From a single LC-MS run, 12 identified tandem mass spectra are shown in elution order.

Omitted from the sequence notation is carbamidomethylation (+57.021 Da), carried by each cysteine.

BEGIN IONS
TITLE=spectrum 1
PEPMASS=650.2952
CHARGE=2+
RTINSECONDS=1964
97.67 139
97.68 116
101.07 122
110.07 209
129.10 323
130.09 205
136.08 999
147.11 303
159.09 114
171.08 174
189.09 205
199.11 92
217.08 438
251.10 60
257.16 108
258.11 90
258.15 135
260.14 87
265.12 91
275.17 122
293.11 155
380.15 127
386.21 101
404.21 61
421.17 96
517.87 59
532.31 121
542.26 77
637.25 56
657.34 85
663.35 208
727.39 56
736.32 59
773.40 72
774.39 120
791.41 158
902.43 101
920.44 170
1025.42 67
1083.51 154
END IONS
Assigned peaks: {"136.08": "imm(Y)", "217.08": "b2", "129.10": "y1-H2O", "147.11": "y1", "663.35": "y5", "130.09": "y1-NH3", "189.09": "a2", "920.44": "y7", "791.41": "y6", "293.11": "internal YE", "1083.51": "y8", "258.15": "y2-NH3", "380.15": "b3", "275.17": "y2", "101.07": "imm(Q)", "532.31": "y4", "774.39": "y6-NH3", "257.16": "y2-H2O", "386.21": "y3-H2O", "902.43": "y7-H2O", "421.17": "internal YEQ", "265.12": "internal YE-CO", "258.11": "internal EQ", "260.14": "internal MK", "542.26": "y8++", "773.40": "y6-H2O", "1025.42": "b8", "404.21": "y3", "637.25": "b5"}
Plausible peptides:
  TDYEQMKEQK - secure, 99%
Modified residues: none
Share of listed intensity explained: 81%
Bond coverage: 8 of 9
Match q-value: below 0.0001
From protein: Pentacotripeptide-repeat region of PRORP domain-containing protein (LtaPh_2017200, A0A640KET7)
Measured neutral mass: 1298.576 Da

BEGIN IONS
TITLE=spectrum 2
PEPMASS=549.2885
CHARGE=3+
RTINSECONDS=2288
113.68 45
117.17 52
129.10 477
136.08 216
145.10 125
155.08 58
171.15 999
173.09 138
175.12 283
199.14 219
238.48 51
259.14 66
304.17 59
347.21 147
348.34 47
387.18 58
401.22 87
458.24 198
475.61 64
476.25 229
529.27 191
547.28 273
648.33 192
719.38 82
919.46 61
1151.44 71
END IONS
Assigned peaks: {"171.15": "a2", "175.12": "y1", "547.28": "y5", "476.25": "y4", "199.14": "b2", "458.24": "y4-H2O", "648.33": "y6", "529.27": "y5-H2O", "347.21": "y3", "173.09": "internal AT", "145.10": "internal AT-CO", "259.14": "y2-NH3", "919.46": "y9", "155.08": "internal AT-H2O"}
Plausible peptides:
  VVKERDAEATAEATR - secure, 99%
Modified residues: none
Share of listed intensity explained: 71%
Bond coverage: 7 of 14
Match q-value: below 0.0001
From protein: Large ribosomal subunit protein uL29m (LtaPh_0402500, A0A640K7U3)
Measured neutral mass: 1644.844 Da

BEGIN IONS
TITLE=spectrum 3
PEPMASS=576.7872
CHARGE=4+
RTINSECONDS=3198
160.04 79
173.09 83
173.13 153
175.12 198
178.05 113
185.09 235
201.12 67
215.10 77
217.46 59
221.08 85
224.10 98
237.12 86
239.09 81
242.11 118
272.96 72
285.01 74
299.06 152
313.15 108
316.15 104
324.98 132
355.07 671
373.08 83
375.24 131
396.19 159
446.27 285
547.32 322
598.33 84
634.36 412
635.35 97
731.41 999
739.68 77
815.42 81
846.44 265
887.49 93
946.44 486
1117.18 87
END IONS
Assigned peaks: {"731.41": "y7", "946.44": "b9", "634.36": "y6", "547.32": "y5", "446.27": "y4", "846.44": "y8", "185.09": "internal PS", "175.12": "y1", "173.13": "internal TV-CO", "375.24": "y3", "242.11": "internal PGS", "313.15": "internal PGSA", "316.15": "b9+++", "224.10": "internal PGS-H2O", "173.09": "internal AT", "215.10": "internal VD", "201.12": "internal TV"}
Plausible peptides:
  MGAKREASDPGSATVDPSTATVR - probable, 90%
Modified residues: none
Share of listed intensity explained: 64%
Bond coverage: 8 of 22
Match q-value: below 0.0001
From protein: Trichohyalin (LtaPh_2210000, A0A640KG94)
Measured neutral mass: 2303.120 Da

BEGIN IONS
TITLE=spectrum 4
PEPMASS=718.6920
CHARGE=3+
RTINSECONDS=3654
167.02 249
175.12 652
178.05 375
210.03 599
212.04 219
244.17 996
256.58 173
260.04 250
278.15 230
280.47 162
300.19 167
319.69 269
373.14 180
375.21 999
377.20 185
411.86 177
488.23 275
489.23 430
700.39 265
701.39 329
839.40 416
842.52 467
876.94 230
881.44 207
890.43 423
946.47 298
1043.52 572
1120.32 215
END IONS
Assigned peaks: {"375.21": "y3", "1043.52": "y11", "890.43": "b18++", "946.47": "y10", "319.69": "b5++", "278.15": "y2", "881.44": "b18-H2O++", "377.20": "b6++"}
Plausible peptides:
  RPRLDDEGATPPSASGATPMK - probable, 90%
Modified residues: none
Share of listed intensity explained: 32%
Bond coverage: 6 of 20
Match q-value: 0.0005
From protein: Uncharacterized protein (LtaPh_3535400, A0A640KU25)
Measured neutral mass: 2153.054 Da

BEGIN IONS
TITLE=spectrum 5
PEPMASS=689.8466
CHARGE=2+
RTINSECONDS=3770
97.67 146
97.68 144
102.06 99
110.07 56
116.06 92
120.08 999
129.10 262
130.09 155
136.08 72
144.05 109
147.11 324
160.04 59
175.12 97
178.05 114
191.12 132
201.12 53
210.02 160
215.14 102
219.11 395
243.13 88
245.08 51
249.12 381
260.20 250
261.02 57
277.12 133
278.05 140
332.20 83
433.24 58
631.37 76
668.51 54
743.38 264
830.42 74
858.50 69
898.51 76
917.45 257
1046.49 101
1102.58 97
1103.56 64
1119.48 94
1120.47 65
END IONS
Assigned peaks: {"120.08": "imm(F)", "249.12": "a2", "147.11": "y1", "129.10": "y1-H2O", "260.20": "y2", "130.09": "y1-NH3", "277.12": "b2", "102.06": "imm(E)", "1102.58": "y9", "1119.48": "b9", "631.37": "y5", "858.50": "y7", "245.08": "internal ED"}
Plausible peptides:
  FEDENIQKDIK - secure, 99%
Modified residues: none
Share of listed intensity explained: 49%
Bond coverage: 5 of 10
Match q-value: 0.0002
From protein: Heat shock 70-related protein 1, mitochondrial, putative (LtaPh_3025351, A0A640KMB4)
Measured neutral mass: 1377.679 Da

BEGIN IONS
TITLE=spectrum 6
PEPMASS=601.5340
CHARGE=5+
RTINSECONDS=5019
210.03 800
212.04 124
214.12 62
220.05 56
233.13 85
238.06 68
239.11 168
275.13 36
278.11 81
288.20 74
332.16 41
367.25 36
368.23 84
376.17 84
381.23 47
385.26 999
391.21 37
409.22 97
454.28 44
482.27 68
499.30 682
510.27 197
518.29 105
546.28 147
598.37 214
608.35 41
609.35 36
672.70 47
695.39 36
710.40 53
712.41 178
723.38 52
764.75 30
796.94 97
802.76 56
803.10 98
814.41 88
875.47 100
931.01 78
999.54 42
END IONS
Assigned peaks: {"385.26": "y3", "499.30": "y4", "598.37": "y5", "712.41": "y6", "239.11": "internal TH", "546.28": "b5", "518.29": "a5", "875.47": "y7", "803.10": "b21+++ isotope", "409.22": "b4", "796.94": "b14++", "368.23": "y3-NH3", "376.17": "internal THH", "278.11": "internal YN", "931.01": "y16-H2O++", "288.20": "y2", "482.27": "y4-NH3", "214.12": "internal NV", "802.76": "b21+++", "710.40": "b19+++", "672.70": "b18+++", "381.23": "a4", "999.54": "b18-H2O++", "391.21": "b4-H2O", "367.25": "y3-H2O", "695.39": "y6-NH3", "275.13": "internal HH", "764.75": "b20+++"}
Plausible peptides:
  AVTHHPVVQRPVRDPPQTLYNVNPIR - probable, 90%
Modified residues: none
Share of listed intensity explained: 70%
Bond coverage: 10 of 25
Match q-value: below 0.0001
From protein: Uncharacterized protein (LtaPh_2710600, A0A640KKI3)
Measured neutral mass: 3002.634 Da

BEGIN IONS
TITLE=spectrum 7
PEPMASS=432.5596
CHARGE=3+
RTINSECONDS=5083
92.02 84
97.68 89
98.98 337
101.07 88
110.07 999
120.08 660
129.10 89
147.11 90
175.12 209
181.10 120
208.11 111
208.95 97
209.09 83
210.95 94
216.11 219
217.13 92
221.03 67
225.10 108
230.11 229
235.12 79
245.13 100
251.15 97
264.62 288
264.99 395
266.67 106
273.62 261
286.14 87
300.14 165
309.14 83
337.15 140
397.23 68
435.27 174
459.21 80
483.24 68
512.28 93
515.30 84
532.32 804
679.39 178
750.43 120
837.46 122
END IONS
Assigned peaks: {"110.07": "imm(H)", "532.32": "y4", "120.08": "imm(F)", "264.62": "b5-H2O++", "273.62": "b5++", "230.11": "b4++", "175.12": "y1", "679.39": "y5", "435.27": "y3", "300.14": "b6-H2O++", "837.46": "y7", "750.43": "y6", "225.10": "b2", "266.67": "y4++", "245.13": "internal FP", "217.13": "internal FP-CO", "515.30": "y4-NH3", "309.14": "b6++", "459.21": "b4", "235.12": "internal PH"}
Plausible peptides:
  HSPHSAFPFLR - secure, 99%
Modified residues: none
Share of listed intensity explained: 66%
Bond coverage: 7 of 10
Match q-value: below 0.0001
From protein: Uncharacterized protein (LtaPh_2808600, A0A640KKI8)
Measured neutral mass: 1294.657 Da

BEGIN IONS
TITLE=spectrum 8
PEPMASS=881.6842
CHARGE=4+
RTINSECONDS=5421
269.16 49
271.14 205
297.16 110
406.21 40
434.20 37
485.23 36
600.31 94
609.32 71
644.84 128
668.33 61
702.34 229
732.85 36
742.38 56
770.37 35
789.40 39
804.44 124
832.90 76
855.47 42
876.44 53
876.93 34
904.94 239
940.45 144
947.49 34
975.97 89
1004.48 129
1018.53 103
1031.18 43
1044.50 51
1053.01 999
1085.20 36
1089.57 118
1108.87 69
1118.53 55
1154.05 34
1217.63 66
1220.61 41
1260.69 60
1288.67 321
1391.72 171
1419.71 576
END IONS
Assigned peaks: {"1053.01": "y22++", "1419.71": "b14", "1288.67": "b13", "904.94": "y18++", "702.34": "y22+++", "271.14": "b3", "1391.72": "a14", "940.45": "y19++", "1004.48": "y21++", "644.84": "b13++", "804.44": "b7", "297.16": "internal PGAA", "600.31": "b12-H2O++", "975.97": "y20++", "832.90": "y16++", "609.32": "b12++", "1108.87": "y34+++", "1217.63": "b12", "668.33": "y13++", "1118.53": "y23++", "1044.50": "y22-NH3++", "406.21": "a4", "789.40": "y15++", "434.20": "b4", "485.23": "internal PSASAA", "732.85": "y14++", "1085.20": "y33+++", "1154.05": "y24++"}
Plausible peptides:
  AQAYLTRPSASAAMPGAAGSSLEGAGSYGGAQQQRR - probable, 90%
Modified residues: none
Share of listed intensity explained: 86%
Bond coverage: 15 of 35
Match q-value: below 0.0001
From protein: Mitochondrial RNA binding complex 1 subunit (LtaPh_3327400, A0A640KWS6)
Measured neutral mass: 3522.708 Da

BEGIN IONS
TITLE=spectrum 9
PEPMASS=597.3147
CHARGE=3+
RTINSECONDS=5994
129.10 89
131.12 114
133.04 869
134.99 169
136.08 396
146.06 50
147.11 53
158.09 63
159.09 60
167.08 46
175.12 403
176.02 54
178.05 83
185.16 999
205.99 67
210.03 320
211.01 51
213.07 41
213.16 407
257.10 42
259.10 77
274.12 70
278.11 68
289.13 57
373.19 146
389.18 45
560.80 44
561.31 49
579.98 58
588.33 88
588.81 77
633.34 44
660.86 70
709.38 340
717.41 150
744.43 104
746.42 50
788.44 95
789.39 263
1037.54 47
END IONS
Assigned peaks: {"185.16": "a2", "133.04": "imm(C(cam))", "213.16": "b2", "175.12": "y1", "709.38": "y12++", "789.39": "y13++", "373.19": "b3", "660.86": "y11++", "274.12": "internal LC", "158.09": "y1-NH3", "289.13": "y2-NH3", "560.80": "y9++"}
Plausible peptides:
  VLCPSLSERESLIMR - probable, 90%
Modified residues: only the fixed ones
Share of listed intensity explained: 59%
Bond coverage: 5 of 14
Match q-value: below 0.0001
From protein: Uncharacterized protein (LtaPh_3028900, A0A640KMF6)
Measured neutral mass: 1788.922 Da
Probably mixed in: RAIYELWSR, 2+, precursor 597.33. Ions: y4 561.31, b5 633.34, b6 746.42, y8 1037.54

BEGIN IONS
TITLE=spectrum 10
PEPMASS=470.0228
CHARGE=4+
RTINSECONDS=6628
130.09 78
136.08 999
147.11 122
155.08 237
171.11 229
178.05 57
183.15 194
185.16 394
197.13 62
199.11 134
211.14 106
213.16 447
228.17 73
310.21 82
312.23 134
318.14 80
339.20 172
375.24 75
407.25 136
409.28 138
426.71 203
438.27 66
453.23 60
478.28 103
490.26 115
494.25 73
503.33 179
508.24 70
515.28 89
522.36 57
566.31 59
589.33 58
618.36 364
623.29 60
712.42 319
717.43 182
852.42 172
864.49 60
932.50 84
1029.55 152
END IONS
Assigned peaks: {"136.08": "imm(Y)", "213.16": "b2", "185.16": "a2", "712.42": "y6", "155.08": "internal PG", "171.11": "internal PT-CO", "183.15": "internal PI-CO", "339.20": "internal PIQ", "1029.55": "y9", "409.28": "b4", "199.11": "internal PT", "312.23": "b3", "147.11": "y1", "490.26": "y13+++", "211.14": "internal PI", "515.28": "y9++", "932.50": "y8", "310.21": "internal IVP", "318.14": "internal PGY", "130.09": "y1-NH3", "438.27": "internal VPIQ", "197.13": "internal VP", "623.29": "internal PGYPAH", "453.23": "internal PAHF", "566.31": "internal PAHFI", "522.36": "b5"}
Plausible peptides:
  VIVPIQPTPGYPAHFIK - secure, 99%
Modified residues: none
Share of listed intensity explained: 72%
Bond coverage: 8 of 16
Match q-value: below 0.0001
From protein: Uncharacterized protein (LtaPh_0302100, A0A640K950)
Measured neutral mass: 1876.062 Da

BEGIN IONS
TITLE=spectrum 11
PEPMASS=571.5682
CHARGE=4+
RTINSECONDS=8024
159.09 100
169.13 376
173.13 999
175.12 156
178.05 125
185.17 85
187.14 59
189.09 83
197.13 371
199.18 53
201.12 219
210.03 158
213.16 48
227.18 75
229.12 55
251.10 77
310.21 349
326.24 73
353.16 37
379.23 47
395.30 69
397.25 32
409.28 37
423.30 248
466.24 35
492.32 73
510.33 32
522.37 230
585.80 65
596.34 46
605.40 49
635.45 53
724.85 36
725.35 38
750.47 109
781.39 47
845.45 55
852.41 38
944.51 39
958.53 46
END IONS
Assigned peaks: {"173.13": "a2", "310.21": "internal LPV", "423.30": "internal LPVL", "522.37": "internal PVLLV", "201.12": "b2", "175.12": "y1", "326.24": "internal VLL", "492.32": "b5-H2O", "585.80": "y11++", "635.45": "internal PVLLVL", "605.40": "b6-H2O", "379.23": "b4-H2O", "781.39": "y14++", "596.34": "y5", "725.35": "y13++ isotope", "852.41": "y8-NH3", "724.85": "y13++", "397.25": "b4", "510.33": "b5"}
Plausible peptides:
  SLPVLLVLDYSTITGDRGHAR - probable, 90%
Modified residues: none
Share of listed intensity explained: 57%
Bond coverage: 8 of 20
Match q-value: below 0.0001
From protein: Uncharacterized protein (LtaPh_3011300, A0A640KT38)
Measured neutral mass: 2282.244 Da

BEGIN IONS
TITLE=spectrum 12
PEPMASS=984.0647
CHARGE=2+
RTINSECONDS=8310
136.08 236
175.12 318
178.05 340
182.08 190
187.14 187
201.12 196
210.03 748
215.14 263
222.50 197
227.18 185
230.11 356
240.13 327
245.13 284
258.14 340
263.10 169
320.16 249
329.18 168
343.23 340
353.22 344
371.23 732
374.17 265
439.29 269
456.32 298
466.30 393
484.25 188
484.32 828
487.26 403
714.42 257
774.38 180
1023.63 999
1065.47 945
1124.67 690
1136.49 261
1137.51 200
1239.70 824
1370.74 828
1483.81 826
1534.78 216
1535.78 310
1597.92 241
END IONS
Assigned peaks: {"1023.63": "y9", "1370.74": "y12", "484.32": "b5", "1483.81": "b14", "1239.70": "y11", "371.23": "b4", "1124.67": "y10", "466.30": "b5-H2O", "353.22": "b4-H2O", "343.23": "a4", "258.14": "b3", "240.13": "b3-H2O", "175.12": "y1", "456.32": "a5", "714.42": "y6", "201.12": "internal SL", "227.18": "internal LL"}
Plausible peptides:
  IGSLLLMDTPLVTEPLVR - secure, 99%
Modified residues: none
Share of listed intensity explained: 56%
Bond coverage: 10 of 17
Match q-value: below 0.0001
From protein: Uncharacterized protein (LtaPh_1706900, A0A640KEJ8)
Measured neutral mass: 1966.115 Da

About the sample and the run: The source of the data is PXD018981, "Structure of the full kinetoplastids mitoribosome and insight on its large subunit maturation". The study's record names Leishmania tarentolae and Trypanosoma cruzi cruzi. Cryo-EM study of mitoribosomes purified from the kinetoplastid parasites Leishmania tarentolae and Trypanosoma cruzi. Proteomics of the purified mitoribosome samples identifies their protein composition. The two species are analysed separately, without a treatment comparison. Proteolysis was carried out with trypsin. Note that the data were acquired on Q Exactive with HCD fragmentation.